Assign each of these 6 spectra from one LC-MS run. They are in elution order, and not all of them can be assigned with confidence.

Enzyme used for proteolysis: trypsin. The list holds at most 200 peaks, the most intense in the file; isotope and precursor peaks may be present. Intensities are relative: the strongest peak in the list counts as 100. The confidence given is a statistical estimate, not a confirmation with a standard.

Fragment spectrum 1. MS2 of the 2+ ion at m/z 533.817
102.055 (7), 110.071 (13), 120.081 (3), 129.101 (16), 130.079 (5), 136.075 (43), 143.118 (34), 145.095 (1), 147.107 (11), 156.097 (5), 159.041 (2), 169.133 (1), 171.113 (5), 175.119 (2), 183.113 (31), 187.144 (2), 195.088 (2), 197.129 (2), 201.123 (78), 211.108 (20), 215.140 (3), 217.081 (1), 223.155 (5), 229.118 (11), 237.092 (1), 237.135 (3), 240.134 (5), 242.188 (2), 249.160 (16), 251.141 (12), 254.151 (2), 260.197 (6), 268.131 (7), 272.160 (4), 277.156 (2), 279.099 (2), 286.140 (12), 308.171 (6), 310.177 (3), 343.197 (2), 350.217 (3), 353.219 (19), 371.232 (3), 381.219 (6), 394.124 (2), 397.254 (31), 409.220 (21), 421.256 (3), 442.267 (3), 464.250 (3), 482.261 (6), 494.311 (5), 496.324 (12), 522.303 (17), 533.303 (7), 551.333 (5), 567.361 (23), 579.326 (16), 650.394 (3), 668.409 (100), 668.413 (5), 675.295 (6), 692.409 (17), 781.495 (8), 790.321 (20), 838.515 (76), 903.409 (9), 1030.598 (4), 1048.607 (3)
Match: EVGITAVHIK 0.99
Mods: none
Stretches of unproven order: E1-V2, I9-K10
Fragment assignments: 668.409 -> y6; 201.123 -> a2; 838.515 -> y8; 143.118 -> int(GI-CO); 397.254 -> y3; 567.361 -> y5; 409.220 -> int(TAVH); 211.108 -> b2-H2O; 129.101 -> y1-H2O; 110.071 -> imm H; 496.324 -> y4; 286.140 -> b3; 229.118 -> b2; 781.495 -> y7; 268.131 -> b3-H2O; 102.055 -> a1; 260.197 -> y2; 482.261 -> b5-H2O; 308.171 -> int(AVH); 171.113 -> int(GI); 272.160 -> int(GIT); 371.232 -> int(VGIT); 350.217 -> int(VHI); 237.135 -> int(VH); 421.256 -> int(AVHI); 650.394 -> y6-H2O; 215.140 -> int(IT); 343.197 -> int(GITA); 254.151 -> int(GIT-H2O); 197.129 -> int(IT-H2O); 187.144 -> int(IT-CO); 242.188 -> y2-H2O

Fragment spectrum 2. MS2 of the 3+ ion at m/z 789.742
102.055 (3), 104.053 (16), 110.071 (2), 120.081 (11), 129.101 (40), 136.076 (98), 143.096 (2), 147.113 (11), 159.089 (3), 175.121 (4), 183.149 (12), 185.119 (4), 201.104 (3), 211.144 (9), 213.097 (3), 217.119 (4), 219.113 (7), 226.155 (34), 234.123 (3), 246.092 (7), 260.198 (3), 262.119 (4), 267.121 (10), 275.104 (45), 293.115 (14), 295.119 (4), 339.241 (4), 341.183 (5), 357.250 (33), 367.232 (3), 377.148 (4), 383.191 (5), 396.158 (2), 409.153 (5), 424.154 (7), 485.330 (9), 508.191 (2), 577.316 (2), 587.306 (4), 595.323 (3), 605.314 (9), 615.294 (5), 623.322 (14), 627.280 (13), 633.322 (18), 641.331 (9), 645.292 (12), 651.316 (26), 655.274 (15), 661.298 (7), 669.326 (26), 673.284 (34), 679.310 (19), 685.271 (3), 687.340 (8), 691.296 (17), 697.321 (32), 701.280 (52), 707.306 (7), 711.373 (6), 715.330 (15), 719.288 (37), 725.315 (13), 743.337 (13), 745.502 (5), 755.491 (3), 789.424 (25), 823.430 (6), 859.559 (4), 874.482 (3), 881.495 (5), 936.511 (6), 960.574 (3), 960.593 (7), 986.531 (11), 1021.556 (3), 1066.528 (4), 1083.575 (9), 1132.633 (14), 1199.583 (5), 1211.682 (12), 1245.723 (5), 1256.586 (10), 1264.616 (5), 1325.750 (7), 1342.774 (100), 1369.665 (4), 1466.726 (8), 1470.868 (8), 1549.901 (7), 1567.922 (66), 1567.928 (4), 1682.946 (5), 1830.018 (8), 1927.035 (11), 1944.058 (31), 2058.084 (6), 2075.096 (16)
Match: [+42.0106]-SYMNFDPKPLGDTNIFKPIK 0.99
Mods: acetylation on the N-terminus
Stretches of unproven order: S1-Y2, G11-D12, T13-N14, I15-K17
Fragment assignments: 1342.774 -> y12; 136.076 -> imm Y; 1567.922 -> y14; 275.104 -> b2-H2O; 129.101 -> y1-H2O; 226.155 -> int(PK); 357.250 -> y3; 1944.058 -> y17; 2075.096 -> y18; 104.053 -> imm M; 293.115 -> b2; 1132.633 -> y10; 183.149 -> int(PL-CO); 1927.035 -> y17-NH3; 147.113 -> y1; 120.081 -> imm F; 211.144 -> int(PL); 1470.868 -> y13; 1830.018 -> y16; 424.154 -> b3; 960.593 -> y8; 1549.901 -> y14-H2O; 246.092 -> int(MN); 1325.750 -> y12-NH3; 2058.084 -> y18-NH3; 1245.723 -> y11; 745.502 -> y6; 341.183 -> int(DPK); 409.153 -> int(YMN); 383.191 -> int(PLGD); 1682.946 -> y15; 377.148 -> int(NFD); 339.241 -> y3-H2O; 262.119 -> int(NF); 234.123 -> int(NF-CO); 685.271 -> b5; 260.198 -> y2; 102.055 -> a1; 396.158 -> a3

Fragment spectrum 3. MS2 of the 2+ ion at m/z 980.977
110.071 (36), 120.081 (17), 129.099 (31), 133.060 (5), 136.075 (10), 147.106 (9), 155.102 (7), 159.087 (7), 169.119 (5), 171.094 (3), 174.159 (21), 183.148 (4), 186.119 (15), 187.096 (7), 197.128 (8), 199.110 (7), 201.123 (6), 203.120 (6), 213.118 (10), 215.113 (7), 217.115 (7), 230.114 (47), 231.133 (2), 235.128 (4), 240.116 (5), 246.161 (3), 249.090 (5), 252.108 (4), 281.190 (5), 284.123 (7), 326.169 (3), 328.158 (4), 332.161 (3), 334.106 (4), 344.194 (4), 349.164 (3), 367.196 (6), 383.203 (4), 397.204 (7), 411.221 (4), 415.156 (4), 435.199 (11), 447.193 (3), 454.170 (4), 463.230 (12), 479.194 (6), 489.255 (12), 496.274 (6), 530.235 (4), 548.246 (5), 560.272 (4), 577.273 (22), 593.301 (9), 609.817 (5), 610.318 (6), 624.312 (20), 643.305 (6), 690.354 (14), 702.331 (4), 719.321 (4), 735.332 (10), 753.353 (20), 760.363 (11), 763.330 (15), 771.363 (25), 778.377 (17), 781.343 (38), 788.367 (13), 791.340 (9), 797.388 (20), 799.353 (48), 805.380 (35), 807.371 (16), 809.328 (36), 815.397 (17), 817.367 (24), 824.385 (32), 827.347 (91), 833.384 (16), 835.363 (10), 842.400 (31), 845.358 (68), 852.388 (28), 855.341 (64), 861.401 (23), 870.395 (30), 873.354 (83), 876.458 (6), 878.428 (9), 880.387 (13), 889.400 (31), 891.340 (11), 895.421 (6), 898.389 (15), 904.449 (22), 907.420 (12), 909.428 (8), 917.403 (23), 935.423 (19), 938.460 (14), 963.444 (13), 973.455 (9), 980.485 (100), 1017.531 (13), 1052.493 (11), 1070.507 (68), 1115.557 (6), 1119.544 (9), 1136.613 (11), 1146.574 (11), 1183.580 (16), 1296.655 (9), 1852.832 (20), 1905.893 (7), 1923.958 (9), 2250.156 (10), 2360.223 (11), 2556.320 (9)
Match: VMTM[+15.9949]GELLPMAFGPSHLN 0.85 / other 0.15
Mods: oxidation on M4
Stretches of unproven order: V1-T3, G5-E6, G13-S15, H16-L17
Fragment assignments: 1070.507 -> y10; 110.071 -> imm H; 842.400 -> y8; 771.363 -> y7; 753.353 -> y7-H2O; 624.312 -> y6; 120.081 -> imm F; 815.397 -> y15++; 1183.580 -> y11; 1052.493 -> y10-H2O; 1296.655 -> y12; 973.455 -> y9; 1119.544 -> b10; 479.194 -> b4; 203.120 -> a2; 133.060 -> y1; 383.203 -> y3; 332.161 -> b3

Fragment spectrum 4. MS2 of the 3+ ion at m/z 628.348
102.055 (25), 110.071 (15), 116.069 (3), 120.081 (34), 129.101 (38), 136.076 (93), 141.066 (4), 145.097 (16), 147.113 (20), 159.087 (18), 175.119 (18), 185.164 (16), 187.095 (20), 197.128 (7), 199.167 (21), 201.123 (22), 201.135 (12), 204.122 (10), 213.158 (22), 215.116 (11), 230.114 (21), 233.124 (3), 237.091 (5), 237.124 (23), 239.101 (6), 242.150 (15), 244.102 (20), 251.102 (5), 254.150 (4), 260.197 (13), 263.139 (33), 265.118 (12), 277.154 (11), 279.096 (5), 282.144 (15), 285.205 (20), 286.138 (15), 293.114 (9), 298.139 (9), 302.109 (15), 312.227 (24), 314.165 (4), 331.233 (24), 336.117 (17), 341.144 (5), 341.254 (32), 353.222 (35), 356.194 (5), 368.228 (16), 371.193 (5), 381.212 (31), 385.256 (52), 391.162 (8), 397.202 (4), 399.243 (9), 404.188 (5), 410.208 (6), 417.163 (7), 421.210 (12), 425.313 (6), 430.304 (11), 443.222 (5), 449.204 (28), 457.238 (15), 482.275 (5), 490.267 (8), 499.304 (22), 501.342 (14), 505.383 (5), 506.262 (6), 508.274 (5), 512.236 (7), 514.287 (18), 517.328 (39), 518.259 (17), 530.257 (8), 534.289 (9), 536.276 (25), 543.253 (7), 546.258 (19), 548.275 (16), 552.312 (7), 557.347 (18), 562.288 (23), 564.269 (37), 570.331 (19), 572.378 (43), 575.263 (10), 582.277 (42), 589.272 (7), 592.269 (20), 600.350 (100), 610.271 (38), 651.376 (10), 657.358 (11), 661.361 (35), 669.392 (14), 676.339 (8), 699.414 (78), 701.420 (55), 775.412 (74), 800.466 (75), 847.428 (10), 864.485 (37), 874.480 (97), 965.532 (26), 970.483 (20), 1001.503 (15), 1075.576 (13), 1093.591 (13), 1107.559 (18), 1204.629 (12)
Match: TAGVQIVADDLTVTNPLR 0.99
Mods: none
Stretches of unproven order: T1-G3, V4-Q5, A8-D10, P16-L17
Fragment assignments: 600.350 -> y5; 699.414 -> y6; 800.466 -> y7; 385.256 -> y3; 499.304 -> y4; 230.114 -> b3; 970.483 -> b10; 570.331 -> b6; 175.119 -> y1; 368.228 -> y3-NH3; 145.097 -> a2; 457.238 -> b5; 286.138 -> int(VAD); 669.392 -> b7; 657.358 -> y12++; 651.376 -> b7-H2O; 552.312 -> b6-H2O; 356.194 -> int(AGVQ); 482.275 -> y4-NH3

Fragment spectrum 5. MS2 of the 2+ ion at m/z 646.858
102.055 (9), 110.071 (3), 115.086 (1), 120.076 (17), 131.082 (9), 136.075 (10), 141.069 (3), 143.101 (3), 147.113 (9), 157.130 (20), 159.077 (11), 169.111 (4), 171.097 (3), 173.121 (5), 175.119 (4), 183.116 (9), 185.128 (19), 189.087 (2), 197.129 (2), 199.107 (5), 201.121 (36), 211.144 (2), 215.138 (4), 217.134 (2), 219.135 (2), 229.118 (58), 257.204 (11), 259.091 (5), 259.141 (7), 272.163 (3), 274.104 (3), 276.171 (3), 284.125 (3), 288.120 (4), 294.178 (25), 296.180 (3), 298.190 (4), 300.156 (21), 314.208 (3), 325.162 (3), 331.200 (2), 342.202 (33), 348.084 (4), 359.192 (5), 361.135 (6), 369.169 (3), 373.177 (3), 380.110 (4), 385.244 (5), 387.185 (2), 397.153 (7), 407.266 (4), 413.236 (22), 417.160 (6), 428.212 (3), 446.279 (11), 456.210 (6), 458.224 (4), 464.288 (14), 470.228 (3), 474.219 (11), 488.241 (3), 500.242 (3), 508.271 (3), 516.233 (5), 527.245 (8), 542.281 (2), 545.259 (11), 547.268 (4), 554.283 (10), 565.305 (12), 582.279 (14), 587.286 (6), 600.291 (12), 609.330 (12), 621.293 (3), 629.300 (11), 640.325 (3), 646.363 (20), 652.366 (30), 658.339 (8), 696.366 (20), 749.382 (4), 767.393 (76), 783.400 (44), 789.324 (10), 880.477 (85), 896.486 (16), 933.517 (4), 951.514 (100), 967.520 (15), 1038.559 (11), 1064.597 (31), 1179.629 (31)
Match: IDIAIDSTGIFK 0.99
Mods: none
Stretches of unproven order: S7-T8
Fragment assignments: 951.514 -> y9; 880.477 -> y8; 767.393 -> y7; 229.118 -> b2; 201.121 -> a2; 342.202 -> b3; 1064.597 -> y10; 1179.629 -> y11; 652.366 -> y6; 294.178 -> y2; 413.236 -> b4; 300.156 -> int(DIA); 185.128 -> int(IA); 464.288 -> y4; 159.077 -> int(TG); 446.279 -> y4-H2O; 131.082 -> int(TG-CO); 147.113 -> y1; 361.135 -> int(DSTG); 385.244 -> a4; 359.192 -> int(STGI); 407.266 -> y3; 749.382 -> y7-H2O; 276.171 -> y2-H2O; 272.163 -> int(TGI); 314.208 -> a3; 387.185 -> int(AIDS); 189.087 -> int(ST)

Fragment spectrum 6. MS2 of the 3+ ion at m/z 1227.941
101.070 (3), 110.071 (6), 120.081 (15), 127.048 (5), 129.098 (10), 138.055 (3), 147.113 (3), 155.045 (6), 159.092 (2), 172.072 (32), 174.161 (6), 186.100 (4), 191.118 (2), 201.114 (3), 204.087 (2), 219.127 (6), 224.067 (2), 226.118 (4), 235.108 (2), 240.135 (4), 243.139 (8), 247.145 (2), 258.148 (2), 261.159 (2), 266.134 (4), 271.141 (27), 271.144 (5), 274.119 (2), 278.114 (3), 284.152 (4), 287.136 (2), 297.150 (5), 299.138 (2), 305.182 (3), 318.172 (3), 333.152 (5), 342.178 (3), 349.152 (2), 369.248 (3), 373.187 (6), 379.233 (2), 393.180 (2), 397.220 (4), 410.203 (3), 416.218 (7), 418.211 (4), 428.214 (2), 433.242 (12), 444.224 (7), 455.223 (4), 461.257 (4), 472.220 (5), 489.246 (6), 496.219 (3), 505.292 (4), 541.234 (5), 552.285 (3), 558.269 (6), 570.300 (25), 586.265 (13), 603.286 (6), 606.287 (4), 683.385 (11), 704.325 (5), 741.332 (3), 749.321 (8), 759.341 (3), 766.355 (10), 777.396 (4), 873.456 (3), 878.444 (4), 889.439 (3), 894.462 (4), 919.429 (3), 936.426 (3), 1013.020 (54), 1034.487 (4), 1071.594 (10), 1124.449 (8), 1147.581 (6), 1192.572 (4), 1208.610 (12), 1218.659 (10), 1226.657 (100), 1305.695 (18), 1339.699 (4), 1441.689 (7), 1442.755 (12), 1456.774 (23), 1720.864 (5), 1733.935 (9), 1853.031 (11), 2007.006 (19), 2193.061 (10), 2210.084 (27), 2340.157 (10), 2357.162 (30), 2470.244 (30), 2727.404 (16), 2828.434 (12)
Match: GNVFANYSTGSILFGEPATNAQHSFFQLLHQGTK 0.80 / GNVFANYSTGSILFGEPATNAQHSFFQLIHQGTK 0.20
Mass alone cannot separate the I and L versions.
Fragment assignments under the best match: 1013.020 -> y18++; 172.072 -> b2; 271.141 -> b3; 570.300 -> y5; 2007.006 -> y18-H2O; 1305.695 -> y11; 120.081 -> imm F; 586.265 -> b6-NH3; 433.242 -> y4; 1442.755 -> y12; 683.385 -> y6; 1071.594 -> y9; 2340.157 -> y21-H2O; 1218.659 -> y10; 766.355 -> b7; 749.321 -> b7-NH3; 416.218 -> y4-NH3; 603.286 -> b6; 155.045 -> b2-NH3; 489.246 -> b5; 110.071 -> imm H; 472.220 -> b5-NH3; 878.444 -> y15++; 240.135 -> int(GSI-H2O); 777.396 -> y13-NH3++; 418.211 -> b4; 455.223 -> int(PATNA); 936.426 -> b9-H2O; 147.113 -> y1; 552.285 -> y5-H2O; 305.182 -> y3; 496.219 -> int(FANY); 278.114 -> int(NY); 101.070 -> imm Q; 247.145 -> int(VF); 235.108 -> int(SF); 349.152 -> int(ANY); 258.148 -> int(GSI); 261.159 -> int(LF); 287.136 -> int(ATN)